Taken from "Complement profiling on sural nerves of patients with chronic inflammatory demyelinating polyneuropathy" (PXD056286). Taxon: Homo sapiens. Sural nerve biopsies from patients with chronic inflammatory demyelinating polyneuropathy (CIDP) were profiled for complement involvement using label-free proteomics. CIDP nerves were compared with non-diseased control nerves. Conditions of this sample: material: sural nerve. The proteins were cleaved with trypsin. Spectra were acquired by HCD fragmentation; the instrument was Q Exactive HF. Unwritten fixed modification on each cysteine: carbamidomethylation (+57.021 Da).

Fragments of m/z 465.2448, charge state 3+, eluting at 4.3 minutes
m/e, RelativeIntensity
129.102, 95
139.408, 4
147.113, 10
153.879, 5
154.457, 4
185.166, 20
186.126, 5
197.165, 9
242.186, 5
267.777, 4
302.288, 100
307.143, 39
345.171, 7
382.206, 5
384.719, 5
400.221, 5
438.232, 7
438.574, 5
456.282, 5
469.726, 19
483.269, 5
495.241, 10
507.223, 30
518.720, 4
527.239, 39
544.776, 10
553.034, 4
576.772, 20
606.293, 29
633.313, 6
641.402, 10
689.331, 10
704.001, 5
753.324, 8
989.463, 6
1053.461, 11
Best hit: KLVN[Deamidated]GKM[Oxidation]VAECK (high, 99%)
Mods: deamidation on N4 and oxidation on M7 | Formula: C58H104N16O19S2 | Calculated monoisotopic mass: 1392.7105 Da | Precursor mass error: +1.5 ppm | Source protein: Myelin P2 protein (PMP2, P02689) | Residues: 108-119 | Precursor neutral mass: 1392.713 Da | Residues the ladder does not order: G5-K6, A9-E10
Annotation:
m/z 147.113: y1
m/z 307.143: y2
m/z 507.223: y4
m/z 606.293: y5
m/z 753.324: y6
m/z 469.726: y8++
m/z 1053.461: y9
m/z 527.239: y9++
m/z 576.772: y10++
m/z 633.313: y11++
m/z 242.186: b2
m/z 456.282: b4
m/z 641.402: b6
m/z 129.102: y1-H2O
m/z 689.331: y6-CH4SO
m/z 495.241: y9-CH4SO++
m/z 544.776: y10-CH4SO++
m/z 186.126: int. GK
m/z 400.221: int. VN[Deamidated]GK